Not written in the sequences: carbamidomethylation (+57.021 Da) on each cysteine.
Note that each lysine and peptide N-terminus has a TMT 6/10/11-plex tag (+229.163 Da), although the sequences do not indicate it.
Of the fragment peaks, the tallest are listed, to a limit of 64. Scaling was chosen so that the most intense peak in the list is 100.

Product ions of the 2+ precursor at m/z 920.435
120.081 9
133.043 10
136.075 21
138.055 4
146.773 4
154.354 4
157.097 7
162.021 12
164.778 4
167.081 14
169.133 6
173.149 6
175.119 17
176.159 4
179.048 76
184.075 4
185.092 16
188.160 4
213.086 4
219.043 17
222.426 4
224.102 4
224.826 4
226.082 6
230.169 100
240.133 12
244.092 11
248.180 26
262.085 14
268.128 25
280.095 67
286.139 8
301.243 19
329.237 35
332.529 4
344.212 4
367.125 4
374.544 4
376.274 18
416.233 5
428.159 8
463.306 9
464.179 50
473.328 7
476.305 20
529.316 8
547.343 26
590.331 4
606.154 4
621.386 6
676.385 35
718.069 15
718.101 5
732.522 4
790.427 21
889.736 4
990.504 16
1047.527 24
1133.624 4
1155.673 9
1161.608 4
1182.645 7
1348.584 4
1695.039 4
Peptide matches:
  VFAENEAGLSEPSTC 0.99
Modified residues: only the fixed ones | Chemical formula: C75[13C]4H123N18[15N]O29S | Calculated mass: 1838.8559 Da | Explained intensity: 67% | Measured neutral mass: 1838.855 Da | Cleavage: one end was not made by the enzyme | Order not shown by the fragments: E6-A7, L9-E11
Ion assignments:
  120.081 imm(F)
  133.043 imm(C(cam))
  157.097 PS-CO internal
  167.081 PS-H2O internal
  179.048 y1
  185.092 PS internal
  226.082 EN-H2O internal
  230.169 intact tag
  244.092 EN internal
  262.085 y2-H2O
  268.128 PST-H2O internal
  280.095 y2
  286.139 PST internal
  301.243 a1
  329.237 b1
  367.125 y3
  464.179 y4
  476.305 b2
  547.343 b3
  676.385 b4
  790.427 b5
  990.504 b7
  1047.527 b8

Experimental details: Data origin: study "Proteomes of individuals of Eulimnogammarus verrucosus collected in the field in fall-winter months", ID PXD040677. Recorded for this sample: organism: Eulimnogammarus verrucosus; material: whole body; setting: lake littoral, field collected. The digest was prepared with trypsin. The experiment used Q Exactive HF as its mass spectrometer. Fragment m/z values are singly charged equivalents where a charge could be assigned, and as recorded otherwise.